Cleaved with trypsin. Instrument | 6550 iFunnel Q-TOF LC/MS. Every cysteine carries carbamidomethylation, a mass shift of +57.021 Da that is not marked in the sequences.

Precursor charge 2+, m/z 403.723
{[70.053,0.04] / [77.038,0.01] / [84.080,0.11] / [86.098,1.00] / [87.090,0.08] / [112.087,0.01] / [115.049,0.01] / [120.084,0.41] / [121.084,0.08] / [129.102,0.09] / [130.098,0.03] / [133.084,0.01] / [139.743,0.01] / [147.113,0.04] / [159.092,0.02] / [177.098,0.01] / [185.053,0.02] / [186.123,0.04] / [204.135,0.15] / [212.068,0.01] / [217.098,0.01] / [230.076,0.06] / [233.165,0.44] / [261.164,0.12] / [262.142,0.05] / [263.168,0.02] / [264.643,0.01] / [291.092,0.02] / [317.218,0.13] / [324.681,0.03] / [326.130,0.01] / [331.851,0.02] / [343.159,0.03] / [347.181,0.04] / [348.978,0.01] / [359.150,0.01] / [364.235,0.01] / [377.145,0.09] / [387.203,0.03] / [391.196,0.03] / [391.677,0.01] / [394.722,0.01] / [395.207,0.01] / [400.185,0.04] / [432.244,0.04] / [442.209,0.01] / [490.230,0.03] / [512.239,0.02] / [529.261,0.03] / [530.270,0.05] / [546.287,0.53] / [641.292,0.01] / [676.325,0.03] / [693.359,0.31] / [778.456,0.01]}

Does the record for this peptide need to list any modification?
No reportable modification.

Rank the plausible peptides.
  LFNDLGK, probability 0.99

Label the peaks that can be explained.
147.113 [y1]; 204.135 [y2]; 317.218 [y3]; 432.244 [y4]; 546.287 [y5]; 693.359 [y6]; 347.181 [y6 2+]; 261.164 [b2]; 490.230 [b4]; 129.102 [y1-H2O]; 186.123 [y2-H2O]; 529.261 [y5-NH3]; 264.643 [y5-H2O 2+]; 676.325 [y6-NH3]; 233.165 [a2]; 394.722 [p-H2O 2+]; 395.207 [p-NH3 2+]; 230.076 [int ND]; 343.159 [int NDL]; 377.145 [int FND]; 400.185 [int NDLG]; 84.080 [immonium K-NH3]; 86.098 [immonium L/I]; 120.084 [immonium F]

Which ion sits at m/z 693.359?
The ion at m/z 693.359 is y6, corresponding to the last 6 residues (FNDLGK), charge 1+.

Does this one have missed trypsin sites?
There are none.

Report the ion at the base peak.
Peak m/z 86.098 -> immonium L/I: the immonium ion of leucine or isoleucine.

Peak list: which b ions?
b2 and b4.